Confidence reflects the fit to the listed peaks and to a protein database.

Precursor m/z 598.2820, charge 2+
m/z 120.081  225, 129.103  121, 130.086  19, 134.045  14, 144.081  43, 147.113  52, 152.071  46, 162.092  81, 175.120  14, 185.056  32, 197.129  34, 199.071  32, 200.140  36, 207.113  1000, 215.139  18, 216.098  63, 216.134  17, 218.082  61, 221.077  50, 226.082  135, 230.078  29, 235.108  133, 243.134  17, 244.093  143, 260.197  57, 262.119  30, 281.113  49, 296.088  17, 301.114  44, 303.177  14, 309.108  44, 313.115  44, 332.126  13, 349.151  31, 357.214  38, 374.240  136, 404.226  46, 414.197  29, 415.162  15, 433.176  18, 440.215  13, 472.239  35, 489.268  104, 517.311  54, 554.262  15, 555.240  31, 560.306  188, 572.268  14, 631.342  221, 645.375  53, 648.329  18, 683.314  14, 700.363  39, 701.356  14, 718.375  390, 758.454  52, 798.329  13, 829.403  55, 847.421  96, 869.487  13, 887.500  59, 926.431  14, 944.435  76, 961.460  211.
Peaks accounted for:
147.113 y1 +K
260.197 y2 +L
374.240 y3 +N
489.268 y4 +D
560.306 y5 +A
631.342 y6 +A
718.375 y7 +S
847.421 y8 +E
961.460 y9 +N
235.108 b2 +SF
349.151 b3 +N
129.103 y1-H2O
130.086 y1-NH3
357.214 y3-NH3
472.239 y4-NH3
700.363 y7-H2O
829.403 y8-H2O
944.435 y9-NH3
332.126 b3-NH3
207.113 a2
216.098 internal-NE-CO
226.082 internal-NE-H2O
230.078 internal-DN
244.093 internal-NE
262.119 internal-FN
301.114 internal-ADN
414.197 internal-ADNL
120.081 F immonium
Top hit: SFNESAADNLK - 99%
Modified residues: none
Chemical formula: C50H78N14O20
Theoretical neutral mass: 1194.5517 Da
Error: -1.9 ppm
Cleavages seen: 9 of 10
Source protein: Granule associated Rac and RHOG effector protein 1 (GARRE1, O15063)
Protein positions: 355-365
Taxon: Homo sapiens
Precursor neutral mass: 1194.549 Da
Stretches of unproven order: S1-F2

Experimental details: The material is from Homo sapiens. Fragmentation | HCD.